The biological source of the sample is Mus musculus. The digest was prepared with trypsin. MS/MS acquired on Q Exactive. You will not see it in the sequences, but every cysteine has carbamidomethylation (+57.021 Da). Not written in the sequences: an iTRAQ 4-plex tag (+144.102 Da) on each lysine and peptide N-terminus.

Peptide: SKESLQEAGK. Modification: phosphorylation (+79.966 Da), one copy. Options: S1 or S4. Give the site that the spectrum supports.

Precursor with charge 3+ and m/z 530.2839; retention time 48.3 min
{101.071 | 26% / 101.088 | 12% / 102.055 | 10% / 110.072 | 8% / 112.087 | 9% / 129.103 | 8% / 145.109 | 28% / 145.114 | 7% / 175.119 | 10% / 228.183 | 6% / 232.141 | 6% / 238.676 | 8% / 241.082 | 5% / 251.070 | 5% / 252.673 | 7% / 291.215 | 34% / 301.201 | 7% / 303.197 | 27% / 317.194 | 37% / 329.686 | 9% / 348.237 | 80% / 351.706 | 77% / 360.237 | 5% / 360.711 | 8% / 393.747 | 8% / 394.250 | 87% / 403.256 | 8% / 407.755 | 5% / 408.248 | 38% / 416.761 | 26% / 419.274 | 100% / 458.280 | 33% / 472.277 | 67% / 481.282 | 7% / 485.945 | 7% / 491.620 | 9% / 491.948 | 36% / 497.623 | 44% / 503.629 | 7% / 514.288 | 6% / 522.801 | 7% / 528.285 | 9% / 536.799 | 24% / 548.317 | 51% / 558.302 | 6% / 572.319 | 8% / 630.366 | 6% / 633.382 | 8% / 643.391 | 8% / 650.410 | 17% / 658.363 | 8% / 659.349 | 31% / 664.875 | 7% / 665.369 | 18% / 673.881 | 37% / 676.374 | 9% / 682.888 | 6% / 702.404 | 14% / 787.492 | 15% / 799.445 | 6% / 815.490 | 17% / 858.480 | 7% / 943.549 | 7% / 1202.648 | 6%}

The site that agrees with b2++ at 252.673, b3++ at 317.194 and b3 at 633.382 is S4 and not S1. Site: S4. Peptide: SKES[+79.9663]LQEAGK.

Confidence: 99%
Peak identities:
| m/z | ion |
|---|---|
| 101.07 | Imm-Q |
| 102.06 | Imm-E |
| 145.11 | intact tag |
| 232.14 | b1 |
| 252.67 | b2++ |
| 291.22 | y1 |
| 317.19 | b3++ |
| 329.69 | y5-H2O++ |
| 348.24 | y2 |
| 351.71 | b4-H3PO4++ |
| 408.25 | b5-H3PO4++ |
| 419.27 | y3 |
| 472.28 | b6-H3PO4++ |
| 497.62 | parent-H3PO4+++ |
| 536.80 | b7-H3PO4++ |
| 548.32 | y4 |
| 572.32 | b8-H3PO4++ |
| 630.37 | y9-H3PO4++ |
| 633.38 | b3 |
| 658.36 | y5-H2O |
| 659.35 | y5-NH3 |
| 676.37 | y5 |
| 702.40 | b4-H3PO4 |
| 815.49 | b5-H3PO4 |
| 858.48 | y7-H3PO4 |
| 943.55 | b6-H3PO4 |